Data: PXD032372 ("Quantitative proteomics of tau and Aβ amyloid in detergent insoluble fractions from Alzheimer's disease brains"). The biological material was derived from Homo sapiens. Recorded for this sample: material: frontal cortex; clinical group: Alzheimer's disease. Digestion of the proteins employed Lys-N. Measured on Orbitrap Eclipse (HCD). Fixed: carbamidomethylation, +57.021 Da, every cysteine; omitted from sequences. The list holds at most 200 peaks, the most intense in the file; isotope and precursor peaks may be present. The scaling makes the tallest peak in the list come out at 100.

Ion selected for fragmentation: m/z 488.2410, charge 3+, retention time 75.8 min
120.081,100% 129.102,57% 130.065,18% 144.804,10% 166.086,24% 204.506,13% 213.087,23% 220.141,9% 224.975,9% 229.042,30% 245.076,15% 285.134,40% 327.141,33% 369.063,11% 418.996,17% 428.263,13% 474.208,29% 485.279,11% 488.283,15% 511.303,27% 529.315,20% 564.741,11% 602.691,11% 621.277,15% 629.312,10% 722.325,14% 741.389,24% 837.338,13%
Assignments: 327.141 [y3]; 474.208 [y4]; 621.277 [y5]; 722.325 [y6]; 837.338 [y7]; 428.263 [b3]; 529.315 [b4]; 741.389 [b6]; 511.303 [b4-H2O]; 213.087 [int(PD)]; 285.134 [int(FH)]; 120.081 [imm F]
Best hit: KIWTPDTFFHNG
Reliability: confident, 99%
Chemical formula: C70H95N17O18; Calculated monoisotopic mass: 1461.7041 Da; Error: -2.0 ppm; Intensity explained: 56%; Bonds covered: 7 of 11; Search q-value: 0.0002; Neutral mass: 1461.701 Da